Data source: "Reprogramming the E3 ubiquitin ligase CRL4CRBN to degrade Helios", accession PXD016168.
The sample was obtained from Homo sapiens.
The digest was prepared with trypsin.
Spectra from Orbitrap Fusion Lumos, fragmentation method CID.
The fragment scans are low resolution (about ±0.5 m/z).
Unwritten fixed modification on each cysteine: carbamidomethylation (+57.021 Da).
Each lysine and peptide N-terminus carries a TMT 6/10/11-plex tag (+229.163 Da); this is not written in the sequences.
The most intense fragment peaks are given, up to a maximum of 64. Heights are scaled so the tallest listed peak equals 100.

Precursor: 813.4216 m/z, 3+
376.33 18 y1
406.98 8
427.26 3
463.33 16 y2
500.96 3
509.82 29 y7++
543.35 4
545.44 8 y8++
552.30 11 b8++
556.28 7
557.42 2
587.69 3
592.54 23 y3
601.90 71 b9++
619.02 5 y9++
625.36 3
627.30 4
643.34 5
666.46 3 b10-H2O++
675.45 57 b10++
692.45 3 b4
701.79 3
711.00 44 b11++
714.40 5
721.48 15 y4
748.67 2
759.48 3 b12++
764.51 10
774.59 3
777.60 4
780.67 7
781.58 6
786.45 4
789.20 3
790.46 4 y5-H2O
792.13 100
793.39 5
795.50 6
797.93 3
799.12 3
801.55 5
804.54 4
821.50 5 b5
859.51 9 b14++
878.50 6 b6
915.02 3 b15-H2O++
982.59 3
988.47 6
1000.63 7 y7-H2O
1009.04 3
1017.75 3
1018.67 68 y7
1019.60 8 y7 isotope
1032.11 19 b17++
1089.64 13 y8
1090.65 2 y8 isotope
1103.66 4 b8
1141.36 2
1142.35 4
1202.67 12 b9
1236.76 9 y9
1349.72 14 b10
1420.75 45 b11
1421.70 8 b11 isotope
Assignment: TVM(ox)DEGPQVFAPLSEESK
Estimated confidence: 0.99
Mods: oxidation on M3
Elemental formula: C101[13C]8H174N22[15N]2O36S
Monoisotopic mass: 2437.2452 Da
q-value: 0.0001
Species: Homo sapiens
Neutral mass: 2437.243 Da